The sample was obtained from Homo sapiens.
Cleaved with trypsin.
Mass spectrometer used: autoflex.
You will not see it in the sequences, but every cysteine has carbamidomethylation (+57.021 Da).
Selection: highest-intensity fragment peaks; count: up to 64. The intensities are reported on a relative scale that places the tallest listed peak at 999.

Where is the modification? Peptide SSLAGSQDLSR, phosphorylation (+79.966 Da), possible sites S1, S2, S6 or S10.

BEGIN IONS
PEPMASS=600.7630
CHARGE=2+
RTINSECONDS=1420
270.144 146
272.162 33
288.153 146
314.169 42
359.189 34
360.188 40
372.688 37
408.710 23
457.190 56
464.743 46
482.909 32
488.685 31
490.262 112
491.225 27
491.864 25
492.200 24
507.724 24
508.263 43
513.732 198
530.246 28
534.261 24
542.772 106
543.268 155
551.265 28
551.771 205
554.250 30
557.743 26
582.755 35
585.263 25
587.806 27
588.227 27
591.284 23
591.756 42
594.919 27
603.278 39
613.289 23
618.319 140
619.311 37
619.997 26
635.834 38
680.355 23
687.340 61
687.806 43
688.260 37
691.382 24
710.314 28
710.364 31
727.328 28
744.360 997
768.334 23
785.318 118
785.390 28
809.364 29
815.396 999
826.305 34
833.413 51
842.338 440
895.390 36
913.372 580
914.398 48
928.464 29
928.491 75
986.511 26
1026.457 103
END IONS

The fragment evidence, y9^2 at 513.732, y7 at 842.338 and y8 at 913.372, agrees with S6 but not with S2. The ion evidence from y4 at 490.262, y5 at 618.319 and b8 at 826.305 matches a modified S6 and not a modification on S10. Ion evidence (y9^2 at 513.732, y7 at 842.338 and y8 at 913.372) fits S6, not S1. site: S6 | peptide: SSLAGS(ph)QDLSR.

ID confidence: firm
Fragment ions: y8-H3PO4 = 815.396 | y7-H3PO4 = 744.360 | y8 = 913.372 | y7 = 842.338 | prec-H3PO4^2 = 551.771 | y9^2 = 513.732 | b3-H2O = 270.144 | b3 = 288.153 | y5 = 618.319 | y6 = 785.318 | y4 = 490.262 | y9 = 1026.457 | y9-H3PO4 = 928.491 | y6-H3PO4 = 687.340 | y8^2 = 457.190 | y9-H3PO4^2 = 464.743 | y10-H3PO4^2 = 508.263 | prec-H2O^2 = 591.756 | y7-H3PO4^2 = 372.688 | b4 = 359.189 | b8 = 826.305 | SLA internal = 272.162 | b7-H3PO4 = 613.289